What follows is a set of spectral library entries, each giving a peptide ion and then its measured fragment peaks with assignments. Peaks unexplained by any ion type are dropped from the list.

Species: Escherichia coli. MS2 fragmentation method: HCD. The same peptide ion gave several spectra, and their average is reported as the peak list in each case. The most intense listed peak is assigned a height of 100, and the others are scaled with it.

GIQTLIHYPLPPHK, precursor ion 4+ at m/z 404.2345
• 101.072 10 [imm Q]
• 110.072 39 [imm H]
• 129.103 12 [y1-H2O]
• 130.087 6 [y1-NH3]
• 136.076 40 [imm Y]
• 143.118 100 [a2]
• 147.113 9 [y1]
• 171.113 12 [b2]
• 187.145 12 [int(TL-CO)]
• 207.124 2 [int(PH-CO)]
• 215.139 4 [int(TL)]
• 235.119 16 [int(PH)]
• 239.643 5 [y4^2]
• 251.151 7 [int(IH)]
• 266.162 11 [y2-H2O]
• 273.135 6 [int(HY-CO)]
• 284.172 17 [y2]
• 301.130 8 [int(HY)]
• 332.172 4 [int(PPH)]
• 344.711 3 [y6^2]
• 363.215 4 [y3-H2O]
• 364.236 4 [int(LIH)]
• 381.225 20 [y3]
• 414.214 5 [int(IHY)]
• 460.267 8 [y4-H2O]
• 465.283 2 [int(TLIH)]
• 478.278 64 [y4]
• 494.773 2 [y8^2]
• 591.362 3 [y5]
• 688.415 12 [y6]
• 851.479 5 [y7]
Confidence in the match: 0.99